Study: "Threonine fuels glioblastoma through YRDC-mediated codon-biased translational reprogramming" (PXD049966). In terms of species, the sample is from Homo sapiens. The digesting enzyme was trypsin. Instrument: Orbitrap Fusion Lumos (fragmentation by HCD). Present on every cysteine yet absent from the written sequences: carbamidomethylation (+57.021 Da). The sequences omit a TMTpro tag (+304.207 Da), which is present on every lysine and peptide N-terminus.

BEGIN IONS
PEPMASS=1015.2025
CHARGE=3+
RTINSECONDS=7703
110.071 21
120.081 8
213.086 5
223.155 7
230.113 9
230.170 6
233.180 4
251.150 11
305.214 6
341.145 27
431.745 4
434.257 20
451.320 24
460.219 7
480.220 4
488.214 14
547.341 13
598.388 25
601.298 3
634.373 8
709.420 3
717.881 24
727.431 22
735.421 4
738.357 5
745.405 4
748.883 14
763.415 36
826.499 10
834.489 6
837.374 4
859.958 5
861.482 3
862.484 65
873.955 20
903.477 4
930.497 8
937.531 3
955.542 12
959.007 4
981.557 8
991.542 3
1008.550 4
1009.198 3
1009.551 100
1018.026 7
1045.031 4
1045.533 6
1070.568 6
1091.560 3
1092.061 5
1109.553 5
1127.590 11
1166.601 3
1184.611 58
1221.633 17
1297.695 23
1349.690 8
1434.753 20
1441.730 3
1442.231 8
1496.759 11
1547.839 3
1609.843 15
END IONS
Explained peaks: 451.320 y1, 598.388 y2, 727.431 y3, 826.499 y4, 955.542 y5, 1070.568 y6, 1127.590 y7, 1184.611 y8, 1297.695 y9, 1434.753 y10, 717.881 y10(2+), 1547.839 y11, 1018.026 y15(2+), 1091.560 y16(2+), 434.257 b1, 547.341 b2, 634.373 b3, 763.415 b4, 862.484 b5, 1009.551 b6, 1221.633 b8, 1349.690 b9, 1496.759 b10, 1609.843 b11, 873.955 b12(2+), 930.497 b13(2+), 959.007 b14(2+), 1045.031 b16(2+), 1109.553 b17(2+), 709.420 y3-18, 937.531 y5-18, 1166.601 y8-18, 903.477 y13-17(2+), 745.405 b4-18, 991.542 b6-18, 735.421 a4, 834.489 a5, 981.557 a6, 1009.198 prec-18(3+), 213.086 PD internal, 223.155 IH-28 internal, 251.150 IH internal, 341.145 PDQ internal, 488.214 FPDQ internal, 601.298 PDQFI internal, 738.357 PDQFIH internal, 110.071 imm. H, 120.081 imm. F, 305.214 cleaved tag, 1045.533 b16(2+)+i, 1092.061 y16(2+)+i
Candidate peptides:
1. EISEVFPDQFIHLGGDEVEFK: confident
Modifications: only the fixed ones | Theoretical neutral mass: 3042.5835 Da | Error: +0.7 ppm | Explained intensity: 91% | Backbone bonds with an ion: 19 of 20 | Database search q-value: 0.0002 | Protein match: Beta-hexosaminidase subunit beta (HEXB, P07686) | Location: 339-359 | Taxon: Homo sapiens | Precursor neutral mass: 3042.586 Da